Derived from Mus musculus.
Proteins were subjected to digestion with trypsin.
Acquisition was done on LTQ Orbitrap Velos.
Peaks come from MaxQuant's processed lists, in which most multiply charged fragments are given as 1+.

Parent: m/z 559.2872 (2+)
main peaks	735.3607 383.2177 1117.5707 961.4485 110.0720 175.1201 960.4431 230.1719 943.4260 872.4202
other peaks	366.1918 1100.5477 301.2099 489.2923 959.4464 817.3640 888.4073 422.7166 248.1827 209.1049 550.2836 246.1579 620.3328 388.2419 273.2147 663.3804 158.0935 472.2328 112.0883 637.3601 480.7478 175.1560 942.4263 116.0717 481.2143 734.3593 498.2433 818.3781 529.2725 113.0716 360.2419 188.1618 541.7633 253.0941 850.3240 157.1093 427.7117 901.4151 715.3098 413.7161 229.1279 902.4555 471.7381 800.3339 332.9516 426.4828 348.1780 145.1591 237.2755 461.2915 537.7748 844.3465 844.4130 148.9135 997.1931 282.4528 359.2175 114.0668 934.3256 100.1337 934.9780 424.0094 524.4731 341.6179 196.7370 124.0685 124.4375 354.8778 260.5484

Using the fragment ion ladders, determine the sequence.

Converting the precursor at m/z 559.2872 (2+) to neutral mass gives 1116.560 Da.

y fragments, read from the C-terminus, starting with one water and one proton (19.018):
y1 175.1201: +156.1023 = R
y2 246.1579: +71.0378 = A
y3 383.2177: +137.0598 = H
y4 498.2433: +115.0256 = D
y? 817.3640: +319.1207 = an unassigned stretch
Gap between the last y ion and the whole peptide (MH+): 300.20 = A with the terminal +229.16

b ions, from the N-terminus, starting at a proton (1.007):
b1 301.2099: +300.2026 = A with the terminal +229.16
b2 388.2419: +87.0320 = S
b3 489.2923: +101.0504 = T
b4 620.3328: +131.0405 = M
b5 735.3607: +115.0279 = D
b6 872.4202: +137.0595 = H
Final b -> MH+ less water: 227.14 = a mass that would fit A + R, or L/I + N, or Q + V

The spectrum matches [TMT6plex]-ASTMDHAR, whose calculated mass is 1116.555 Da.

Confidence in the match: confident, 99%
Ions assigned:
110.0720  imm(H)
112.0883  imm(R-NH3)
157.1093  y1-H2O
158.0935  y1-NH3
175.1201  y1
209.1049  int. HA
229.1279  y2-NH3
230.1719  cleaved tag
246.1579  y2
253.0941  int. DH
273.2147  a1
301.2099  b1
366.1918  y3-NH3
383.2177  y3
388.2419  b2
427.7117  b6-H2O++
461.2915  a3
472.2328  b7++
481.2143  y4-NH3
489.2923  b3
498.2433  y4
550.2836  prec-H2O++
620.3328  b4
735.3607  b5
800.3339  y7-NH3
817.3640  y7
872.4202  b6
1117.5707  prec